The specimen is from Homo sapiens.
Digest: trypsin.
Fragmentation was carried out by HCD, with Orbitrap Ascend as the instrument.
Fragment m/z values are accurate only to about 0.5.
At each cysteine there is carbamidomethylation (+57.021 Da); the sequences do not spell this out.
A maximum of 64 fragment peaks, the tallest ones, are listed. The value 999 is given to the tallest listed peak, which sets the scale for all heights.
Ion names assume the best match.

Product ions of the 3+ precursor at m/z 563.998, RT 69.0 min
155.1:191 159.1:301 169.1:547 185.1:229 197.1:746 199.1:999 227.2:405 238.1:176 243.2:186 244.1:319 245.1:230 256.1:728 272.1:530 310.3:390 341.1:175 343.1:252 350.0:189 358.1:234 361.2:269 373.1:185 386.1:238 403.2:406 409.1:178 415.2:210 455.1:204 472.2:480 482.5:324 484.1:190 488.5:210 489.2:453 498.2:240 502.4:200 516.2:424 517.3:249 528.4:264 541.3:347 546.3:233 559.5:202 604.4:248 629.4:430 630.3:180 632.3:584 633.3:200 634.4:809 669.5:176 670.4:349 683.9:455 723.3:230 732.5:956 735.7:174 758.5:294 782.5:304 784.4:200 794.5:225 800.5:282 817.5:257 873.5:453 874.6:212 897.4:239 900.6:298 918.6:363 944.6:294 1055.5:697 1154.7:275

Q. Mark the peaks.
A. 155.1 = y_1 +K(+8), 256.1 = y_2 +T, 670.4 = y_5 +WID, 817.5 = y_6 +F, 918.6 = y_7 +T, 1055.5 = y_8 +H, 528.4 = y_8²⁺, 1154.7 = y_9 +V, 634.4 = y_10²⁺ +L, 683.9 = y_11²⁺ +V, 732.5 = y_12²⁺ +P, 227.2 = b_2 +LL, 873.5 = b_8, 199.1 = a_2, 159.1 = W immonium, 874.6 = b_8 13C

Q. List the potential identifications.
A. LLPVLVHTFWIDTK(+8)
Chance of being right: 99%

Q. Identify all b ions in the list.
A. b2 and b8.

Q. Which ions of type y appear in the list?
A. y1, y2, y5, y6, y7, y8, y9, y10, y11 and y12.

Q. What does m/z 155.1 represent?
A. m/z 155.1: y_1, the last residue (K), charge 1+.